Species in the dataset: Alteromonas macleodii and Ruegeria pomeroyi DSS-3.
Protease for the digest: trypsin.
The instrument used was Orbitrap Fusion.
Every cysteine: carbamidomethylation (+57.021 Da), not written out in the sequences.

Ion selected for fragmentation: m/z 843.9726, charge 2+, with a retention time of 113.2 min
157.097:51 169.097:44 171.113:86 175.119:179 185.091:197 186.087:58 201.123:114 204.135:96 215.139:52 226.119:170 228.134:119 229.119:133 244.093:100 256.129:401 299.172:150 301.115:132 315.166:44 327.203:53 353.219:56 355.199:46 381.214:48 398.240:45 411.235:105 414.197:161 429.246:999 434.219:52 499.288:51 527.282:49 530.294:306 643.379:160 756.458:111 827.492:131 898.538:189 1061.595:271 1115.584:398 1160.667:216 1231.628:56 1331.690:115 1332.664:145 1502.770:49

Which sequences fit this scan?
{"LDQGLVYAALLTPQGK": "near certain, 99%"}

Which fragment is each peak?
429.246 y4+ | 530.294 y5+ | 1061.595 y10+ | 1160.667 y11+ | 898.538 y9+ | 226.119 internal PQ | 414.197 b4+ | 643.379 y6+ | 299.172 internal QGL | 229.119 b2+ | 301.115 internal DQG | 827.492 y8+ | 201.123 a2+ | 756.458 y7+ | 411.235 y4-H2O+ | 244.093 internal DQ | 204.135 y2+ | 171.113 internal GL | 186.087 internal QG | 215.139 internal LT | 499.288 a5+ | 527.282 b5+ | 398.240 internal QGLV | 315.166 y3-NH3+
Probable co-eluting peptide: SPAVTDPIATAIDQMR (2+, m/z 843.43): 175.119 y1+ | 185.091 b2+ | 256.129 b3+ | 355.199 b4+ | 434.219 y3+ | 1115.584 y10+